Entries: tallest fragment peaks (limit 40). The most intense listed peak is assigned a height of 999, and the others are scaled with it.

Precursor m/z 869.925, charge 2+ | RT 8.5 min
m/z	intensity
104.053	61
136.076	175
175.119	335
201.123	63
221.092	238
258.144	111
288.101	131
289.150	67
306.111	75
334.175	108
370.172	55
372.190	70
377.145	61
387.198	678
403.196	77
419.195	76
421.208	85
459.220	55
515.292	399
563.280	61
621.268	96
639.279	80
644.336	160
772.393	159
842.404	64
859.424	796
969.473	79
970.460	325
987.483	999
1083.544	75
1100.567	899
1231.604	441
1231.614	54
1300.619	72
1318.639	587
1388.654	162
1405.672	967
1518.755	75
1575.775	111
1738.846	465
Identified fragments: 175.119 = y1 | 387.198 = y3 | 515.292 = y4 | 644.336 = y5 | 772.393 = y6 | 859.424 = y7 | 987.483 = y8 | 1100.567 = y9 | 1231.614 = y10 | 1318.639 = y11 | 1405.672 = y12 | 1518.755 = y13 | 1575.775 = y14 | 221.092 = b2 | 334.175 = b3 | 421.208 = b4 | 639.279 = b6 | 370.172 = y3-NH3 | 842.404 = y7-NH3 | 969.473 = y8-H2O | 970.460 = y8-NH3 | 1083.544 = y9-NH3 | 1300.619 = y11-H2O | 1388.654 = y12-NH3 | 403.196 = b4-H2O | 621.268 = b6-H2O | 1738.846 = parent | 201.123 = internal-IS | 258.144 = internal-EK | 288.101 = internal-SSM-H2O | 306.111 = internal-SSM | 419.195 = internal-ISSM | 104.053 = immonium M | 136.076 = immonium Y
Assignment: YGISSMIQSQEKPDR
Posterior probability: 0.99
PTMs: none | Share of listed intensity explained: 92% | Backbone bonds with an ion: 13 of 14 | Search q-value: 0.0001 | Residues whose order the peaks leave open: P13-D14

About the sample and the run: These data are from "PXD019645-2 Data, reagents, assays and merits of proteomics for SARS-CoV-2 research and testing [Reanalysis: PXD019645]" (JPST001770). Protein cleavage by trypsin. Analysis was carried out on Orbitrap Fusion Lumos.